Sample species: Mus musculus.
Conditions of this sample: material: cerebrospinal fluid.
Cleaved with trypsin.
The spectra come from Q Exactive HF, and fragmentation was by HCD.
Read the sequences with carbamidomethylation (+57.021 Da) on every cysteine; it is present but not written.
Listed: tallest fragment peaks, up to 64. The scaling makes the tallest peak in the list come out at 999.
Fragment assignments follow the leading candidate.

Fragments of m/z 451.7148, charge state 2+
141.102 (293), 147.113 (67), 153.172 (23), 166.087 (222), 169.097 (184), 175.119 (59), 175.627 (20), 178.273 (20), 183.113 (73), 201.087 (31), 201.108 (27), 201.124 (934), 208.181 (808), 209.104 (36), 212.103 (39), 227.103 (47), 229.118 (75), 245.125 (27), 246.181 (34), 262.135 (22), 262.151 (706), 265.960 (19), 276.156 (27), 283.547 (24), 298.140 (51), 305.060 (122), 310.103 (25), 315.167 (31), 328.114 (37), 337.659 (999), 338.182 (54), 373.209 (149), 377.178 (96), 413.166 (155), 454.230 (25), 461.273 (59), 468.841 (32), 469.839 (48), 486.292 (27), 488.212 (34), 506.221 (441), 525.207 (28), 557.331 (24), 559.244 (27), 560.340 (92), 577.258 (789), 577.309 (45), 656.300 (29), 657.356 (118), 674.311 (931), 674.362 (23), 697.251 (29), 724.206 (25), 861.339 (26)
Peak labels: 175.119 y1+ +R; 262.151 y2+ +S; 377.178 y3+ +D; 506.221 y4+ +E; 577.258 y5+ +A; 674.311 y6+ +P; 337.659 y6++; 229.118 b2+ +DL; 245.125 y2-NH3+; 488.212 y4-H2O+; 559.244 y5-H2O+; 656.300 y6-H2O+; 201.124 a2+; 141.102 int PA-CO; 169.097 int PA; 201.087 int AE; 298.140 int PAE; 413.166 int PAED
Possible peptides:
1. DLPAEDSR	very strong
Modifications: none
Elemental formula: C36H59N11O16
Calculated monoisotopic mass: 901.4141 Da
Precursor error: +1.0 ppm
Share of listed intensity explained: 70%
Bond coverage: 6 of 7
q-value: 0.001
Precursor neutral mass: 901.415 Da
Order not fixed by the main ion series: D1-L2
Further peaks fit a co-eluting peptide: AHSDGGDGVVSQVK, charge 3, m/z 452.56; its peaks: 147.113 y1+; 209.104 b2+; 246.181 y2+; 461.273 y4+; 525.207 b6+; 560.340 y5+; 697.251 b8+